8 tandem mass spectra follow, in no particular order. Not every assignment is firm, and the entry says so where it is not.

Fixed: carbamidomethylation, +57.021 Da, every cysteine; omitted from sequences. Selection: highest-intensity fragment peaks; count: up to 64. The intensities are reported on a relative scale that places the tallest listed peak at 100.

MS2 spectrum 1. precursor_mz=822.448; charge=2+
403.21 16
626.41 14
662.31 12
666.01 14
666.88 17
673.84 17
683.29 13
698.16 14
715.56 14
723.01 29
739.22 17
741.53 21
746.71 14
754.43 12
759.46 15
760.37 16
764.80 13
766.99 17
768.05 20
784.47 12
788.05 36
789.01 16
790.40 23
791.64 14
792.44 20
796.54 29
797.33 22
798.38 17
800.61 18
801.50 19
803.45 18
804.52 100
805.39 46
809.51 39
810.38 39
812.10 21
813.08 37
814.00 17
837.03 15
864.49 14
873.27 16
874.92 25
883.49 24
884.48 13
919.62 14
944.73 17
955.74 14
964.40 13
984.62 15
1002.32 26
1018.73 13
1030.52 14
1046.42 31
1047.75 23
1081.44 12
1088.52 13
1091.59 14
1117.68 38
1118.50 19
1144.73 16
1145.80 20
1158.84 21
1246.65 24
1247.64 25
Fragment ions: no assignments
Proposed sequence: none found

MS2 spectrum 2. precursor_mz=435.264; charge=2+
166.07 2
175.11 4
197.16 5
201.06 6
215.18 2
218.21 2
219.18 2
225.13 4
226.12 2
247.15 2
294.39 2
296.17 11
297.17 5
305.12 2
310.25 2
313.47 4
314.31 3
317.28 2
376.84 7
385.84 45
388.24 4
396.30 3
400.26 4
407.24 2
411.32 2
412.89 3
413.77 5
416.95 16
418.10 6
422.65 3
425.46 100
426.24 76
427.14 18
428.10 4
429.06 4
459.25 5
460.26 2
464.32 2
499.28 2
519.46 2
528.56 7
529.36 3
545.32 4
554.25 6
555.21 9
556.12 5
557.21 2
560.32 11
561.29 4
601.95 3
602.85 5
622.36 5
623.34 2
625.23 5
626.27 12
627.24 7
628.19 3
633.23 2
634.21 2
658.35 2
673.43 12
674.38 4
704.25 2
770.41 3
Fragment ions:
ion	m/z
y1 +R	175.11
y4 +AAA	388.24
y5 +A	459.25
y6 +T	560.32
y7 +L	673.43
y8 +P	770.41
y8 2+	385.84
b2 +VP	197.16
b3 +L	310.25
b4 +T	411.32
y5 13C	460.26
y6 13C	561.29
y7 13C	674.38
Proposed sequence: VPLTAAAAR (prob. 95%)
Protein match: Enoyl reductase (ER) domain-containing protein (KP509_12G095400, A0A8T2TLK0)

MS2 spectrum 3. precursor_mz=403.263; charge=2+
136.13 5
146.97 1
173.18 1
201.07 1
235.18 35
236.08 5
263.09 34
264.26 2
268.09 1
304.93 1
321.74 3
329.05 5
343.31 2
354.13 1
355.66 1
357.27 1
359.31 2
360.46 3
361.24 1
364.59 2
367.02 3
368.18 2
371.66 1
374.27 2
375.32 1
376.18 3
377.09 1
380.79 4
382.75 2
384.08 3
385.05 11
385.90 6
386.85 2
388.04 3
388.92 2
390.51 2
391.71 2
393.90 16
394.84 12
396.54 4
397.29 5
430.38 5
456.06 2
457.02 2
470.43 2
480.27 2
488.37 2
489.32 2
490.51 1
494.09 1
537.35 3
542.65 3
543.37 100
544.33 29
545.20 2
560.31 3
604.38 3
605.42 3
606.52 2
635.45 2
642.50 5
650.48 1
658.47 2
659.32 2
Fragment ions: no assignments
Proposed sequence: no peptide assigned

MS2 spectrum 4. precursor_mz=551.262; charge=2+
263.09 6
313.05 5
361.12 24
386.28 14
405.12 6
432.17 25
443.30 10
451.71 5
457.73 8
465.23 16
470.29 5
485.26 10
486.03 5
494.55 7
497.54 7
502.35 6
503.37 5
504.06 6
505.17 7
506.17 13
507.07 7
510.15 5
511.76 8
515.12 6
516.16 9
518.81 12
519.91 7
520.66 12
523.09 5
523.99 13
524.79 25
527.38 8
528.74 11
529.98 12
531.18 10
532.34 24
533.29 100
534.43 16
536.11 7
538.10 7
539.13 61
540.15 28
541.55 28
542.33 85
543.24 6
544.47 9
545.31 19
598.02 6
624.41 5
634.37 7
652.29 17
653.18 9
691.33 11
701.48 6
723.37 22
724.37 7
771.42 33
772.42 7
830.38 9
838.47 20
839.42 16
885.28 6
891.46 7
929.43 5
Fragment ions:
ion	m/z
y3 +GER	361.12
y4 +A	432.17
y5 +L	545.31
y7 +PE	771.42
y7 2+	386.28
y8 +N	885.28
y8 2+	443.30
b3-H2O	313.05
b5-H2O	539.13
b6-H2O	652.29
b7-H2O	723.37
precursor-H2O 2+	542.33
y7 13C	772.42
Proposed sequence: ESNPELAGER (prob. 90%)
Protein match: Eukaryotic translation initiation factor 2 subunit beta (KP509_13G014700, A0A8T2TDV8)

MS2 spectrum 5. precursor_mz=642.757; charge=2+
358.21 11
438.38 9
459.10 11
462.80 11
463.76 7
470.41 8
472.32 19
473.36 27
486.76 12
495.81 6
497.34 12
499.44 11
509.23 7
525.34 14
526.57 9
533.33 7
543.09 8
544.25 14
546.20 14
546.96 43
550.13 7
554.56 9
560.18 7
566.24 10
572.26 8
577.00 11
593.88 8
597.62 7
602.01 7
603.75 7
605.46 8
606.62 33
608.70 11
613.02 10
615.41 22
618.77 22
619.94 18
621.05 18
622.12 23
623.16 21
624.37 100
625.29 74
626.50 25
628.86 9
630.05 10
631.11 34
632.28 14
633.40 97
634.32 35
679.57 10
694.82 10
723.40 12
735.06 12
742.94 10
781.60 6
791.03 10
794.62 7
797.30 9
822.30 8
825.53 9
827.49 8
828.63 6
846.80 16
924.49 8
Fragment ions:
ion	m/z
y3 +PNK	358.21
y4 +D	473.36
y5 +A	544.25
y7 +DY	822.30
b5-H2O	560.18
a5	550.13
precursor-H2O 2+	633.40
Proposed sequence: EDAM(+15.99)DYADPNK (prob. 45%)

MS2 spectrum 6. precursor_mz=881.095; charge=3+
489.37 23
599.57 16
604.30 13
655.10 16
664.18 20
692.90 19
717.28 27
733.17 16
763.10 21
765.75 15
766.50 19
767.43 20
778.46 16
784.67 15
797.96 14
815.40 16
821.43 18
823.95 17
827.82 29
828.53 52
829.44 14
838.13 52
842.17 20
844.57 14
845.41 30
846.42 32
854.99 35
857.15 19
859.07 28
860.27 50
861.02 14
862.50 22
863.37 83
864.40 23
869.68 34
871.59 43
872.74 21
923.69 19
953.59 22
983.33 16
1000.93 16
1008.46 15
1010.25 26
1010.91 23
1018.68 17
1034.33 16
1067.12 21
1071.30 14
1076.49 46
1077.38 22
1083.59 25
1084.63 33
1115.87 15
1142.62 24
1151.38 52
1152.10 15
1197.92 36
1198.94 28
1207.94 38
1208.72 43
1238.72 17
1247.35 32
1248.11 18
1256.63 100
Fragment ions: no assignments
Proposed sequence: none found

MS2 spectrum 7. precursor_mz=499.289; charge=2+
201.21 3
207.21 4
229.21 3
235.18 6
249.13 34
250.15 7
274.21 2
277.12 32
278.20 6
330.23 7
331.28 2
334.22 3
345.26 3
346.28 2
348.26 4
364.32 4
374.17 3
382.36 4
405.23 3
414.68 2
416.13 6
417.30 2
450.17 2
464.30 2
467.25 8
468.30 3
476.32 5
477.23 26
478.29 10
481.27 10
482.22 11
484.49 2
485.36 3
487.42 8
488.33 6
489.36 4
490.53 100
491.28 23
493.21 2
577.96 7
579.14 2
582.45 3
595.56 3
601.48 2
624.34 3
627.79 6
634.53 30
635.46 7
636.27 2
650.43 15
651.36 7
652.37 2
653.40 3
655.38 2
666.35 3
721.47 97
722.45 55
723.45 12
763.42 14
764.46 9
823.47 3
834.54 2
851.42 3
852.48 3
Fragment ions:
ion	m/z
y3 +NIK	374.17
y4 +I	487.42
y5 +F	634.53
y6 +S	721.47
b2 +YL	277.12
b3 +S	364.32
b5 +FI	624.34
b7 +NI	851.42
b4-H2O	493.21
a2	249.13
precursor-H2O 2+	490.53
precursor-NH3 2+	491.28
y5 13C	635.46
y6 13C	722.45
Proposed sequence: YLSFINIK (prob. 90%)
Protein match: acylaminoacyl-peptidase (KP509_16G074800, A0A8T2T3N7)

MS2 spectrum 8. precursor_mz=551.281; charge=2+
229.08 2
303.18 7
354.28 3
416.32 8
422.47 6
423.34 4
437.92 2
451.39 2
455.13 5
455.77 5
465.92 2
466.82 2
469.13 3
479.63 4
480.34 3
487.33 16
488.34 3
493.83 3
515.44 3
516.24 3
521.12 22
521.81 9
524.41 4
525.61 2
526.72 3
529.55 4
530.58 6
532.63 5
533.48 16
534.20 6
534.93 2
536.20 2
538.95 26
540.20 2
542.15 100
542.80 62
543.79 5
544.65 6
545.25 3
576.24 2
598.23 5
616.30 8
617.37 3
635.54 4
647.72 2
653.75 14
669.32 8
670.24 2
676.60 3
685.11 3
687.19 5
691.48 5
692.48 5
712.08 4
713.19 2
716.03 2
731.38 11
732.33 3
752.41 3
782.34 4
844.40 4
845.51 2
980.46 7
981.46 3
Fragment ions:
ion	m/z
y2 +QR	303.18
y3 +L	416.32
y4 +A	487.33
y5 +E	616.30
y6 +D	731.38
y7 +L	844.40
b5-NH3	598.23
b6-NH3	669.32
b7-NH3	782.34
precursor-H2O 2+	542.15
y4 13C	488.34
y5 13C	617.37
b6-NH3 13C	670.24
y6 13C	732.33
y7 13C	845.51
Proposed sequence: QELDEALQR (prob. 90%)
Protein match: phosphoenolpyruvate carboxylase (KP509_13G014900, A0A8T2TFL7)

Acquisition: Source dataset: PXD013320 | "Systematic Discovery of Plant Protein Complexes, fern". Derived from Ceratopteris richardii. Cleavage enzyme: trypsin. Acquisition was done on Orbitrap Fusion. Fragment m/z values are accurate only to about 0.5.